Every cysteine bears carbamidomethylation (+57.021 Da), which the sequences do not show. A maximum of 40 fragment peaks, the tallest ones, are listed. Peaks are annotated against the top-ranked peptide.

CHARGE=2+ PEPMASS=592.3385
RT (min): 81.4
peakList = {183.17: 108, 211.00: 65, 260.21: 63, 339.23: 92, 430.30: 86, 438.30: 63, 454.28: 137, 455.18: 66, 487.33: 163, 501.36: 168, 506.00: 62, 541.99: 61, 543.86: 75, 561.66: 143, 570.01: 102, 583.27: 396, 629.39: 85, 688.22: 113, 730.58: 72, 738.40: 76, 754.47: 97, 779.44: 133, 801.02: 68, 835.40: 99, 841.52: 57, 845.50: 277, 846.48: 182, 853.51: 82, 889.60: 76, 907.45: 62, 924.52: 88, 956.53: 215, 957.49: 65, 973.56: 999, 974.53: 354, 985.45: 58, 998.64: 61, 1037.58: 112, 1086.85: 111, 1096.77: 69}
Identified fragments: 183.17: a2 | 260.21: y2 | 339.23: b3 | 430.30: y4 | 454.28: b4 | 487.33: y9++ | 501.36: y5 | 543.86: y10++ | 583.27: prec-H2O++ | 629.39: y6 | 730.58: y7 | 754.47: b7 | 835.40: b8-H2O | 845.50: y8 | 846.48: y8 M+1 | 853.51: b8 | 907.45: b9-NH3 | 924.52: b9 | 956.53: y9-NH3 | 957.49: y9-NH3 M+1 | 973.56: y9 | 974.53: y9 M+1 | 1037.58: b10
Suggested sequence: PIQDTQAVAIK
Certainty: high, 99%
Alternatives: n/a
Intensity explained: 75%
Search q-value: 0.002
Stretches of unproven order: none

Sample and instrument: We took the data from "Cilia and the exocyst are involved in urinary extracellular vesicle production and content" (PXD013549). The specimen is from Canis lupus familiaris. Recorded for this sample: strain: MDCK; material: extracellular vesicles from conditioned medium; medium: MEM with 5% exosome-depleted FBS; extract: ultracentrifugation pellet, tryptic digest. Protease: trypsin. These spectra were measured on LTQ Orbitrap Elite. Low-resolution MS/MS; allow 0.5 m/z on fragment masses.